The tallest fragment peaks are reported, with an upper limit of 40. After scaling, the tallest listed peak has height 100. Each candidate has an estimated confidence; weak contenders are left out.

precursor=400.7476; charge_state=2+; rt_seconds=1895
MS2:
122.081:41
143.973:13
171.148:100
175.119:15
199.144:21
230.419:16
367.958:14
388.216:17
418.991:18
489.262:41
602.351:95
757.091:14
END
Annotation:
- y4, 388.216
- y5, 489.262
- y6, 602.351
- b2, 199.144
- a2, 171.148
Assignment: VVLTGPSK
Confidence: 90%
Molecular formula: C36H65N9O11 | Error: +0.4 ppm | Intensity explained: 68% | Cleavages seen: 3 of 7 | Taxon: Vibrio cholerae | Order not fixed by the main ion series: G5-K8

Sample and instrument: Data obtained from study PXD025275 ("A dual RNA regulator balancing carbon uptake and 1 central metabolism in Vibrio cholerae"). The specimen is from Vibrio cholerae O1 biovar El Tor str. N16961. Sample details: material: cell lysate immunoprecipitate; genotype: wild type with empty vector control; treatment: anti-FLAG pull-down; medium: LB; time: mid-log phase. Peptides were generated by digestion with trypsin. The peptide ions were fragmented by HCD; the mass spectrometer was Q Exactive Plus.